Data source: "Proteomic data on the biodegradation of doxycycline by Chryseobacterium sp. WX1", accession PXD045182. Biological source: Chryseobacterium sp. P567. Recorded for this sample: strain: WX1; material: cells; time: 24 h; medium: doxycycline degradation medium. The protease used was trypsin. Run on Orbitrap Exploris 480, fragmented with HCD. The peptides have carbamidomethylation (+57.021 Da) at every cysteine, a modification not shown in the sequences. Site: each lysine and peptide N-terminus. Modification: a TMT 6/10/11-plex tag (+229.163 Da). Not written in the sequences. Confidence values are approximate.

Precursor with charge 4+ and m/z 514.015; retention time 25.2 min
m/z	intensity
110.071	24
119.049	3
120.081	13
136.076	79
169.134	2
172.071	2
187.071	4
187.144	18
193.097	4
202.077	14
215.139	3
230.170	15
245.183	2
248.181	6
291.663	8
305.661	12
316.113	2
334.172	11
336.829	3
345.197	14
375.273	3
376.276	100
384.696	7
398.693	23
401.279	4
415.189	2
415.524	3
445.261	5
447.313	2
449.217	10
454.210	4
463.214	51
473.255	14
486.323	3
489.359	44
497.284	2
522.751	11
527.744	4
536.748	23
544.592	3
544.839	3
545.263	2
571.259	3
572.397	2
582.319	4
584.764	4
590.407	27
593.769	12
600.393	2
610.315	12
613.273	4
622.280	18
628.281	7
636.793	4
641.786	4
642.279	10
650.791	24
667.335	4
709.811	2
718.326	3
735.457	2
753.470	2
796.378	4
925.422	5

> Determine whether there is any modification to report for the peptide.
Yes. On the peptide: deamidation on N1.

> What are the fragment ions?
y1: 376.276
y2: 489.359
y2++: 245.183
y3: 590.407
y4: 753.470
b1: 345.197
b3: 473.255
b4: 610.315
b4++: 305.661
b5: 667.335
b5++: 334.172
b6: 796.378
b6++: 398.693
b7: 925.422
b7++: 463.214
b8++: 536.748
b9++: 593.769
b10++: 622.280
b11++: 650.791
y3-H2O: 572.397
y4-H2O: 735.457
b7-H2O++: 454.210
b8-H2O++: 527.744
b9-H2O++: 584.764
b10-H2O++: 613.273
b11-H2O++: 641.786
b11-NH3++: 642.279
a3: 445.261
a4: 582.319
internal NG: 172.071
internal GE: 187.071
internal TI-CO: 187.144
internal TI: 215.139
internal GEE: 316.113
imm H: 110.071
imm F: 120.081
imm Y: 136.076
tag ion: 230.170

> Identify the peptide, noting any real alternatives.
N(deam)GAHGEEFNGGYTIK
Confidence: confident
Could also be: none

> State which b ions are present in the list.
b1, b3, b4, b5, b6, b7, b8, b9, b10 and b11.